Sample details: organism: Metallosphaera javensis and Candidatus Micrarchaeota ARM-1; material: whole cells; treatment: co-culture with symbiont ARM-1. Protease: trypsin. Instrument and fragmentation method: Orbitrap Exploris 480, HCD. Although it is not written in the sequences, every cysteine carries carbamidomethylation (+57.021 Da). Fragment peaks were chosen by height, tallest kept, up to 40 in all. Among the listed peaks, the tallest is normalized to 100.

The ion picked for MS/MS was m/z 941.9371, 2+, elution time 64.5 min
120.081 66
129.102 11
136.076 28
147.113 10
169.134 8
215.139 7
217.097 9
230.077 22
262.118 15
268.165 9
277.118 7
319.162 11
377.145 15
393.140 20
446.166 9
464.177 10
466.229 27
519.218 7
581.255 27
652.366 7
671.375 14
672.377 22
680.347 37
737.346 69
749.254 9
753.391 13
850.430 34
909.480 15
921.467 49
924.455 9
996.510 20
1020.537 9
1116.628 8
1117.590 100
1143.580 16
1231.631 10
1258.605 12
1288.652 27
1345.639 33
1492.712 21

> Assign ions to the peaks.
y1 +K = 147.113, y3 +GD = 319.162, y4 +F = 466.229, y5 +D = 581.255, y7 +GV = 737.346, y8 +I = 850.430, y9 +A = 921.467, y10 +V = 1020.537, y11 +P = 1117.590, y12 +N = 1231.631, y13 +G = 1288.652, b2 +FN = 262.118, b3 +D = 377.145, b4 +S = 464.177, y1-H2O = 129.102, b4-H2O = 446.166, b7-NH3 = 749.254, int(ND) = 230.077, int(PVA) = 268.165, immonium F = 120.081

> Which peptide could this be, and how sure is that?
FNDSMGNPVAIGVDFGDK
Confidence: 99%